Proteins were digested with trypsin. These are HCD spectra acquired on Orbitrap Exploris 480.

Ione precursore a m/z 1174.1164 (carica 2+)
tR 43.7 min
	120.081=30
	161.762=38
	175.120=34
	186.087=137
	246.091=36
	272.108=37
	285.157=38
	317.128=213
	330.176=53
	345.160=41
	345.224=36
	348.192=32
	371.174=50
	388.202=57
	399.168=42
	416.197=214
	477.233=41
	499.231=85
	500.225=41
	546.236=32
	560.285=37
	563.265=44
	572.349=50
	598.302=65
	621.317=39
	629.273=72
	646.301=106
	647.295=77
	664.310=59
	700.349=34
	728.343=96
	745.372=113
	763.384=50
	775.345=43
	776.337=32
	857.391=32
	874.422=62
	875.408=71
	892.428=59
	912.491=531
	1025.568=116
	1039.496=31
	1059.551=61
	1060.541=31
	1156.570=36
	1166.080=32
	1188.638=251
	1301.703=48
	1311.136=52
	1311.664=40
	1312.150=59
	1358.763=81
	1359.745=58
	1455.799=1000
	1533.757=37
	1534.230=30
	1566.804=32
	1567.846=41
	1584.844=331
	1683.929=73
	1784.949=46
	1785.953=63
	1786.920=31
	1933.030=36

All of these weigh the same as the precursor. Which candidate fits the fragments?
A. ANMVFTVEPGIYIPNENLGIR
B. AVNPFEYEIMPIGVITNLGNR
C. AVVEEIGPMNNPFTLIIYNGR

A
Matches among the b and y ions: 19 for A, 2 for B and 1 for C.

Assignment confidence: 99%
Ions assigned: y1 +R 175.120, y3 +GI 345.224, y5 +NL 572.349, y8 +PNE 912.491, y9 +I 1025.568, y10 +Y 1188.638, y11 +I 1301.703, y12 +G 1358.763, y13 +P 1455.799, y14 +E 1584.844, y15 +V 1683.929, y16 +T 1784.949, b2 +AN 186.087, b3 +M 317.128, b4 +V 416.197, b5 +F 563.265, b6 +T 664.310, b7 +V 763.384, b8 +E 892.428, y14-H2O 1566.804, b4-NH3 399.168, b5-NH3 546.236, b6-H2O 646.301, b6-NH3 647.295, b7-H2O 745.372, b8-H2O 874.422, b8-NH3 875.408, a4 388.202, int. NM 246.091, int. NLG 285.157, int. NMV 345.160, int. VFT 348.192, int. FTVE 477.233, Imm-F 120.081, y16 isotope 1785.953